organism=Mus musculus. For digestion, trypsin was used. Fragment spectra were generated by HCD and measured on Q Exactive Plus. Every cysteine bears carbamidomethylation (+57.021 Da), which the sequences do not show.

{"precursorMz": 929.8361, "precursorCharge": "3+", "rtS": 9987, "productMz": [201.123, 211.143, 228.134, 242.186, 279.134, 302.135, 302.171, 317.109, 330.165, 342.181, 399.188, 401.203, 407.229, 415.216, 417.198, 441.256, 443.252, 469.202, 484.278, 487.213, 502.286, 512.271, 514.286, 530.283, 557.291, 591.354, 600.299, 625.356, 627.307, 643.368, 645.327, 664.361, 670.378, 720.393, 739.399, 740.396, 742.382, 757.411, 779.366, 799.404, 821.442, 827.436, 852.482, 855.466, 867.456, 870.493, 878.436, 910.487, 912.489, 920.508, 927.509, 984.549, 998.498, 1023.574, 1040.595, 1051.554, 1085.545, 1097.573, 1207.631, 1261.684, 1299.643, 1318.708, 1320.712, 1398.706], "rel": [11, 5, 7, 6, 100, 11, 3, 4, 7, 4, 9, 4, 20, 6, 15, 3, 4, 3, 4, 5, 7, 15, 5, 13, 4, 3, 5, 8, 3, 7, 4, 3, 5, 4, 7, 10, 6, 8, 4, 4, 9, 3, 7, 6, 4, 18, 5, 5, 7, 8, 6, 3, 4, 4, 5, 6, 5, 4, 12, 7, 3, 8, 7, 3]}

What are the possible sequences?
SITDIINIGIGGSDLGPLMVTEALKPY [confident]

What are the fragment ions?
{"201.123": "b2+", "211.143": "PL internal", "228.134": "IN internal", "242.186": "LK internal", "279.134": "y2+", "302.135": "TEA internal", "302.171": "b3+", "317.109": "GGSD internal", "330.165": "ITD internal", "399.188": "b4-H2O+", "401.203": "VTEA internal", "407.229": "y3+", "415.216": "TEAL internal", "417.198": "b4+", "441.256": "PLMV internal", "443.252": "ITDI internal", "502.286": "a5+", "512.271": "b5-H2O+", "530.283": "b5+", "591.354": "y5+", "625.356": "b6-H2O+", "643.368": "b6+", "720.393": "y6+", "739.399": "b7-H2O+", "757.411": "b7+", "821.442": "y7+", "852.482": "b8-H2O+", "870.493": "b8+", "910.487": "b9-NH3+", "920.508": "y8+", "927.509": "b9+", "1023.574": "b10-NH3+", "1040.595": "b10+", "1051.554": "y9+", "1261.684": "y11+", "1318.708": "y12+"}

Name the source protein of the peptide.
Glucose-6-phosphate isomerase (Gpi, P06745), residues 148 to 174 (other genes whose proteins hold it: 1).

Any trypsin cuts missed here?
No missed cleavages.

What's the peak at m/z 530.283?
The identity of the m/z 530.283 peak is b5+: the first 5 residues (SITDI), charge 1+.